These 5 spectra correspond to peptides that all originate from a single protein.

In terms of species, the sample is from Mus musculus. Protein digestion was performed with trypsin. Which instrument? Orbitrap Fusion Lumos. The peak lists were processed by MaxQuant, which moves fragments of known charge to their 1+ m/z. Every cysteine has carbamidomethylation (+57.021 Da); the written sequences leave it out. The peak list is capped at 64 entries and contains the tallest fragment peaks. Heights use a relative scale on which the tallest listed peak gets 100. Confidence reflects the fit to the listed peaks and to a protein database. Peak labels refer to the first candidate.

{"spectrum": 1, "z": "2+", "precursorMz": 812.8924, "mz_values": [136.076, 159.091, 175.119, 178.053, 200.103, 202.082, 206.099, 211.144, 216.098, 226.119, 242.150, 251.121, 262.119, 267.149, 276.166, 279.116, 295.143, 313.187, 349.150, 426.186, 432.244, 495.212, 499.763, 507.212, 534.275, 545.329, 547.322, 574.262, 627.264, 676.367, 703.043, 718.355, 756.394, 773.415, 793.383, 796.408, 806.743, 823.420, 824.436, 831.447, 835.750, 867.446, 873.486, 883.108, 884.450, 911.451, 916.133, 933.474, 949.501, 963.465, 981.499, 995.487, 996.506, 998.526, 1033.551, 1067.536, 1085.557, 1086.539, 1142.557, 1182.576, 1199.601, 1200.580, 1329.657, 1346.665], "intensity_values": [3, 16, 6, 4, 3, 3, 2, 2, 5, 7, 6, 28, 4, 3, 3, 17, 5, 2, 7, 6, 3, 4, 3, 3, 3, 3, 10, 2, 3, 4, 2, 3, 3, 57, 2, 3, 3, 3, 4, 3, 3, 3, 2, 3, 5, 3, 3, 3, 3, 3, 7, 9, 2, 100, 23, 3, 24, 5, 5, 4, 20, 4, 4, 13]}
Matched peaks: 175.119 y1 +R, 276.166 y2 +T, 547.322 y5 +SAI, 676.367 y6 +E, 773.415 y7 +P, 998.526 y9 +PQ, 499.763 y9^2, 1085.557 y10 +S, 1199.601 y11 +N, 1346.665 y12 +F, 279.116 b2 +MF, 426.186 b3 +F, 627.264 b5 +NS, 756.394 y7-17, 884.450 y8-17, 981.499 y9-17, 534.275 y10-18^2, 1182.576 y11-17, 251.121 a2, 202.082 int. NS, 226.119 int. PQ, 262.119 int. FN, 267.149 int. FF-28, 295.143 int. FF, 349.150 int. FNS
Hits: {"MFFNSPQPESAITR": 0.99}

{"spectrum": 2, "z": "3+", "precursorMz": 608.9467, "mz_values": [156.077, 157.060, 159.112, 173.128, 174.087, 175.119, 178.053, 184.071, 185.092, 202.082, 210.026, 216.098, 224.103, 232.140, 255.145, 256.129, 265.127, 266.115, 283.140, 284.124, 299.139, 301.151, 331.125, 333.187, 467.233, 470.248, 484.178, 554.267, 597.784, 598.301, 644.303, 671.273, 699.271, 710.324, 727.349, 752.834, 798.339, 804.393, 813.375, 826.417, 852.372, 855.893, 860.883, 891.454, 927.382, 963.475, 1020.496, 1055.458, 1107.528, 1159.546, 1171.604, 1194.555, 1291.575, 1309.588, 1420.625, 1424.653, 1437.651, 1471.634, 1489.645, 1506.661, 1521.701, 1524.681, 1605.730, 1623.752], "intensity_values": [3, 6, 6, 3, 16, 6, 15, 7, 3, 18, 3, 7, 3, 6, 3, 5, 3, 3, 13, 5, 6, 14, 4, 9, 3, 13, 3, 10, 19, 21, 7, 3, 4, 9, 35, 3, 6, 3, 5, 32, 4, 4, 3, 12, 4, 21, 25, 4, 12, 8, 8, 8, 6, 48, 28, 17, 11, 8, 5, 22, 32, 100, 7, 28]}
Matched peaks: 175.119 y1 +R, 232.140 y2 +G, 333.187 y3 +T, 470.248 y4 +H, 598.301 y5 +Q, 727.349 y6 +E, 826.417 y7 +V, 963.475 y8 +H, 1020.496 y9 +G, 1107.528 y10 +S, 554.267 y10^2, 1194.555 y11 +S, 597.784 y11^2, 1309.588 y12 +D, 1437.651 y13 +Q, 1524.681 y14 +S, 1623.752 y15 +V, 855.893 y16^2 +S, 202.082 b2 +NS, 301.151 b3 +V, 710.324 y6-17, 1291.575 y12-18, 1420.625 y13-17, 1506.661 y14-18, 1605.730 y15-18, 184.071 b2-18, 283.140 b3-18, 284.124 b3-17, 174.087 a2, 216.098 int. SQ, 331.125 int. SQD
Hits: {"NSVSQDSSGHVEQHTGR": 0.99}

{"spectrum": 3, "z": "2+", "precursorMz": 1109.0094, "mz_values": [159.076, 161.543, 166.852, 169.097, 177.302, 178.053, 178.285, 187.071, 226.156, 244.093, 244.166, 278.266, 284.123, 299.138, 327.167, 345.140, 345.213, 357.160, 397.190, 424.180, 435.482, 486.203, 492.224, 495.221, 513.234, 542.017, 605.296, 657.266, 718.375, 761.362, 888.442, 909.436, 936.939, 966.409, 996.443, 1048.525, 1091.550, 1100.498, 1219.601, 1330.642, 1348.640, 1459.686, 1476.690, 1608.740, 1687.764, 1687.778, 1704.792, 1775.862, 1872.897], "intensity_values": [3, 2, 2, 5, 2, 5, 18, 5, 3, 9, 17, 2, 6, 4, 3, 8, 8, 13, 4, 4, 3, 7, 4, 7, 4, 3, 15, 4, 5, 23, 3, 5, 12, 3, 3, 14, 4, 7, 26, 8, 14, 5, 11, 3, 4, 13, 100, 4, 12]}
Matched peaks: 244.166 y2 +PK, 345.213 y3 +T, 605.296 y5 +ME, 718.375 y6 +I, 1048.525 y10, 1219.601 y12 +GN, 1348.640 y13 +E, 1476.690 y14 +Q, 1704.792 y16 +PM, 1872.897 y18 +PA, 936.939 y18^2, 187.071 b2 +DA, 244.093 b3 +G, 345.140 b4 +T, 513.234 b6 +PA, 226.156 y2-18, 1330.642 y13-18, 1459.686 y14-17, 1687.764 y16-17, 424.180 b5-18, 495.221 b6-18, 159.076 a2, 1100.498 parent-17^2, 169.097 int. PA, 327.167 int. AGTP, 357.160 int. PMQ, 397.190 int. PAPM, 486.203 int. PMQE, 657.266 int. PMQEGN
Hits: {"DAGTPAPMQEGNGTTAIMETPK": 0.99}

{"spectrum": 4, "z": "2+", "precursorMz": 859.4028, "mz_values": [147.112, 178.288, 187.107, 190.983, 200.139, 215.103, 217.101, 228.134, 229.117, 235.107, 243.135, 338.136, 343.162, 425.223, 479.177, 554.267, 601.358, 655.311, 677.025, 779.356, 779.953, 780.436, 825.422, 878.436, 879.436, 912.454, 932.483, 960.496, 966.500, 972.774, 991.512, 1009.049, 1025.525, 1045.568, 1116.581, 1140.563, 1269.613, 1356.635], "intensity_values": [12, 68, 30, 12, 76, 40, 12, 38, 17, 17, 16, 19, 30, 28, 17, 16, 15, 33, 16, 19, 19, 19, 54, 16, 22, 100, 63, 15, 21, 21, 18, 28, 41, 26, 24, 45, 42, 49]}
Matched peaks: 147.112 y1 +K, 425.223 y3 +MF, 554.267 y4 +E, 655.311 y5 +T, 825.422 y7 +GL, 912.454 y8 +S, 1025.525 y9 +L, 1140.563 y10 +D, 1269.613 y11 +E, 1356.635 y12 +S, 215.103 b2 +VD, 187.107 a2, 229.117 int. DL, 235.107 int. FS, 479.177 int. DFSE
Hits: {"VDFSEDLSGLTEMFK": 0.99}

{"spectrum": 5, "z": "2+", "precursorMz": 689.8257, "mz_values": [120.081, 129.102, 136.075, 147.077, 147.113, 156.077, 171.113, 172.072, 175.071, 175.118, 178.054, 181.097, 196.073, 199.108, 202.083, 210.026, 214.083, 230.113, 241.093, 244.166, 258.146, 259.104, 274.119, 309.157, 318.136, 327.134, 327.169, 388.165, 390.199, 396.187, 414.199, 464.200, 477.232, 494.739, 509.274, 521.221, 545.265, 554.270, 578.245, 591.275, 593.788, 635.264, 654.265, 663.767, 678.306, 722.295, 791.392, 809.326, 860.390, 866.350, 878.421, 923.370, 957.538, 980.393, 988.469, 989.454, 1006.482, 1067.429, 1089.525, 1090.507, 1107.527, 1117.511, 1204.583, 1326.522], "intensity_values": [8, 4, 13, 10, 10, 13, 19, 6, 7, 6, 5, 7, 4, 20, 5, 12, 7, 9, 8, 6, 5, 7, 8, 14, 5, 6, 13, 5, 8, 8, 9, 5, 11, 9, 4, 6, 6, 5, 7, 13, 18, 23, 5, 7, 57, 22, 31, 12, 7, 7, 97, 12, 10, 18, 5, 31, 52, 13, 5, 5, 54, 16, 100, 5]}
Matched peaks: 147.113 y1 +K, 390.199 y3 +NE, 477.232 y4 +S, 591.275 y5 +N, 678.306 y6 +S, 791.392 y7 +L, 878.421 y8 +S, 1006.482 y9 +Q, 1107.527 y10 +T, 554.270 y10^2, 1204.583 y11 +P, 175.071 b2 +SS, 989.454 b10, 129.102 y1-18, 258.146 y2-18, 988.469 y9-18, 494.739 y9-18^2, 1089.525 y10-18, 1090.507 y10-17, 545.265 y10-18^2, 593.788 y11-18^2, 147.077 a2, 171.113 int. PT-28, 181.097 int. PT-18, 199.108 int. PT, 202.083 int. SN, 230.113 int. TQ, 309.157 int. PTQ-18, 327.169 int. PTQ, 414.199 int. SPTQ
Hits: {"SSPTQSLSNSNEK": 0.99}

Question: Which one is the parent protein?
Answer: Proliferation marker protein Ki-67 (Mki67, E9PVX6).